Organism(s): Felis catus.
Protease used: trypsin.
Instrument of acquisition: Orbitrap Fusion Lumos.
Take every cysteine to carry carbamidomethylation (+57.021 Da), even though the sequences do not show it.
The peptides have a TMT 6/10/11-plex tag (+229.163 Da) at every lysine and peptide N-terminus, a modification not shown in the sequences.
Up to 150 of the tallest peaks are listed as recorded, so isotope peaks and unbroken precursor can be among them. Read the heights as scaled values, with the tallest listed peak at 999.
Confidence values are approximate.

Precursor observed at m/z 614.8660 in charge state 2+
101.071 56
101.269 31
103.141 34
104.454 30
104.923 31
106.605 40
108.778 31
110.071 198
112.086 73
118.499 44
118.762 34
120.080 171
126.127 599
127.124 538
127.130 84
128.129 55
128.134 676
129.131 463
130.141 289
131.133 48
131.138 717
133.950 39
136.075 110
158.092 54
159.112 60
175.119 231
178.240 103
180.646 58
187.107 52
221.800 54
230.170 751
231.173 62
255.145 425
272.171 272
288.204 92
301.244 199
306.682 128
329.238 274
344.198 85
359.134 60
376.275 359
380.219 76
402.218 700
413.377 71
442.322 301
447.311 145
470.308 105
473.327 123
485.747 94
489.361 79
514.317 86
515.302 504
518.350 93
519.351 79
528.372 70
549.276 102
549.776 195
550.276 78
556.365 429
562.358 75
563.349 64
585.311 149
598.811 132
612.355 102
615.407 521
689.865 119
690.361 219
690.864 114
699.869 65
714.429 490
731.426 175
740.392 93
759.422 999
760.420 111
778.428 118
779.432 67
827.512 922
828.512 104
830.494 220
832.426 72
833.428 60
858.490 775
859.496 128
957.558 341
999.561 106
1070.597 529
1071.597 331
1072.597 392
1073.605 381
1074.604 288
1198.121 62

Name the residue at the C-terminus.
R = arginine.

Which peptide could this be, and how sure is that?
GDLPFVVPR, probability 0.99

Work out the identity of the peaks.
112.09 (imm R-NH3) | 120.08 (imm F) | 126.13 (tag reporter) | 127.12 (tag reporter) | 127.13 (tag reporter) | 128.13 (tag reporter) | 128.13 (tag reporter) | 129.13 (tag reporter) | 130.14 (tag reporter) | 131.13 (tag reporter) | 131.14 (tag reporter) | 158.09 (y1-NH3) | 175.12 (y1) | 230.17 (intact tag) | 231.17 (intact tag iso1) | 255.15 (y2-NH3) | 272.17 (y2) | 344.20 (PFV internal) | 402.22 (b2) | 470.31 (y4) | 515.30 (b3) | 612.36 (b4) | 714.43 (y6) | 731.43 (a5) | 759.42 (b5) | 760.42 (b5 iso1) | 827.51 (y7) | 828.51 (y7 iso1) | 830.49 (a6) | 858.49 (b6) | 859.50 (b6 iso1) | 957.56 (b7)

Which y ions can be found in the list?
y1, y2, y4, y6 and y7.

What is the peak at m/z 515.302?
At m/z 515.302: b3, corresponding to the first 3 residues (GDL), charge 1+.

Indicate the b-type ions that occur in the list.
b2, b3, b4, b5, b6 and b7.